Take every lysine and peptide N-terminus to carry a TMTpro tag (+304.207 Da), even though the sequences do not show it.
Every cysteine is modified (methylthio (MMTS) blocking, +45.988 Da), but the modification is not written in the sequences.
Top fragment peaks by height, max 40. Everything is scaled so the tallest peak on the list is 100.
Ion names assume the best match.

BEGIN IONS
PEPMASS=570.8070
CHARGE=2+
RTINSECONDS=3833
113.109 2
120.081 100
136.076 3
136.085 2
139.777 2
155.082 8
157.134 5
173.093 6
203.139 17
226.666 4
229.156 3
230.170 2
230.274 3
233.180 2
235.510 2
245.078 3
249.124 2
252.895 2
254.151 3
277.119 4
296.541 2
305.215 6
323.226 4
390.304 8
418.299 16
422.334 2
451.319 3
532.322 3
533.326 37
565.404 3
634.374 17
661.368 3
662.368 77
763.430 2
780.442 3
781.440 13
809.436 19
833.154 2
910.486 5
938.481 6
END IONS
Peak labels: y2 = 203.139, b1 = 418.299, b2 = 533.326, b3 = 662.368, b4 = 809.436, b5 = 938.481, a1 = 390.304, a3 = 634.374, a4 = 781.440, a5 = 910.486, internal DE = 245.078, internal EF-28 = 249.124, internal EF = 277.119, imm. F = 120.081, whole tag = 305.215
Best match: IDEFEAL
Estimated probability: 0.95
Explained intensity: 81%
Residues whose order the peaks leave open: A6-L7

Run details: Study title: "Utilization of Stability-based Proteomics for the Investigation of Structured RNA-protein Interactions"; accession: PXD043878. The sample under study is from Homo sapiens. Sample details: strain: LNCaP; material: nuclear lysate. Digestion protease: trypsin. Fragmentation: HCD; instrument: Orbitrap Exploris 480.